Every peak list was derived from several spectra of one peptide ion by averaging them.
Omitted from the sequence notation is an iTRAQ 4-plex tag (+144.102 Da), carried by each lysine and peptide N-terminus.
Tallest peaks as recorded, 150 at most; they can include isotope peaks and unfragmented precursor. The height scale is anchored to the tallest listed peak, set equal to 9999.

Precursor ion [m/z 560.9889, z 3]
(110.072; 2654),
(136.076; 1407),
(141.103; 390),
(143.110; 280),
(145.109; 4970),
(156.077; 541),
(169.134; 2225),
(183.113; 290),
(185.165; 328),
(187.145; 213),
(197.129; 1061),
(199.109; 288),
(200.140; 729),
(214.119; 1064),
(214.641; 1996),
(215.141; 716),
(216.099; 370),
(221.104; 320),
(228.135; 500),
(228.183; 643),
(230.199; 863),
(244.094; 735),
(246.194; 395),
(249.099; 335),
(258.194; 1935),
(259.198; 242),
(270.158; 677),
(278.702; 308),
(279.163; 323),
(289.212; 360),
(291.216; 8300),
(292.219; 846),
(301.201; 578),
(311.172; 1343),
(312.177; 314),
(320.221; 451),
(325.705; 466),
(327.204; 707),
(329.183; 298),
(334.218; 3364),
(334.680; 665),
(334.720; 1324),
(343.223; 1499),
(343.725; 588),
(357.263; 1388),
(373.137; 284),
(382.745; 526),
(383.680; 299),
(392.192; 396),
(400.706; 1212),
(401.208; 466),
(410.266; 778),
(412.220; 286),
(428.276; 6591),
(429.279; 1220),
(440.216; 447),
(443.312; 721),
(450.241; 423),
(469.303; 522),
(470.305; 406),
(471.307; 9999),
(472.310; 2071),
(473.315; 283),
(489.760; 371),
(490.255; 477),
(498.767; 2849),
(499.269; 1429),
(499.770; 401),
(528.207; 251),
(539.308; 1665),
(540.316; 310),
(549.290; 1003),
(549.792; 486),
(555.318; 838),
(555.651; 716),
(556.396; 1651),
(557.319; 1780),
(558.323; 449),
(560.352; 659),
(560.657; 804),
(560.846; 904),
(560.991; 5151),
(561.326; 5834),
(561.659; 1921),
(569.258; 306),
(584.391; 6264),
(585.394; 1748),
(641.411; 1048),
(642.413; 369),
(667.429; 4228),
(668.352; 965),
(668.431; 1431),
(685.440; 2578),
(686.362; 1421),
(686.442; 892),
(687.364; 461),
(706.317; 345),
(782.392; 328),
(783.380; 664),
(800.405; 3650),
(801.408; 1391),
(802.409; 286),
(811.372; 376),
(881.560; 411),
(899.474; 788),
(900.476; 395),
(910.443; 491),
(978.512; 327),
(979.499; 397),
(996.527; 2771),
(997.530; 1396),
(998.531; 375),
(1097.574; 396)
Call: IVNITPVNEEHK
Conf.: very high, 99%
Mods: only the fixed ones | Backbone bonds with an ion: 11 of 11 | Stretches of unproven order: none
Peaks accounted for: 110.072 [imm H]; 145.109 [intact tag]; 169.134 [int PV-28]; 187.145 [int IT-28]; 197.129 [int PV]; 199.109 [int TP]; 200.140 [int NI-28]; 214.119 [int VN]; 214.641 [y2^2]; 215.141 [int IT]; 216.099 [int NE-28]; 228.135 [int NI]; 230.199 [a1]; 244.094 [int NE]; 258.194 [b1]; 259.198 [b1 isotope]; 270.158 [y3-18^2]; 279.163 [y3^2]; 291.216 [y1]; 292.219 [y1 isotope]; 311.172 [int PVN]; 312.177 [int PVN isotope]; 327.204 [int VNI]; 329.183 [int NIT]; 334.680 [y4-18^2]; 357.263 [b2]; 373.137 [int NEE]; 392.192 [y5-17^2]; 400.706 [y5^2]; 401.208 [y5^2 isotope]; 410.266 [y2-18]; 412.220 [int TPVN]; 428.276 [y2]; 429.279 [y2 isotope]; 440.216 [int PVNE]; 443.312 [a3]; 450.241 [y6^2]; 471.307 [b3]; 472.310 [b3 isotope]; 473.315 [b3 2nd isotope]; 489.760 [y7-18^2]; 490.255 [y7-17^2]; 498.767 [y7^2]; 499.269 [y7^2 isotope]; 499.770 [y7^2 2nd isotope]; 539.308 [y3-18]; 540.316 [y3-18 isotope]; 549.290 [y8^2]; 549.792 [y8^2 isotope]; 555.318 [precursor-17^3]; 555.651 [precursor-17^3 isotope]; 556.396 [a4]; 557.319 [y3]; 558.323 [y3 isotope]; 560.991 [precursor^3]; 561.326 [precursor^3 isotope]; 561.659 [precursor^3 2nd isotope]; 569.258 [int PVNEE]; 584.391 [b4]; 585.394 [b4 isotope]; 667.429 [b5-18]; 668.352 [y4-18]; 668.431 [b5-18 isotope]; 685.440 [b5]; 686.362 [y4]; 686.442 [b5 isotope]; 687.364 [y4 isotope]; 706.317 [int PVNEEH]; 782.392 [y5-18]; 783.380 [y5-17]; 800.405 [y5]; 801.408 [y5 isotope]; 802.409 [y5 2nd isotope]; 881.560 [b7]; 899.474 [y6]; 900.476 [y6 isotope]; 978.512 [y7-18]; 979.499 [y7-17]; 996.527 [y7]; 997.530 [y7 isotope]; 998.531 [y7 2nd isotope]; 1097.574 [y8]

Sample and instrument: Species of origin: Plasmodium falciparum. Fragmentation by HCD.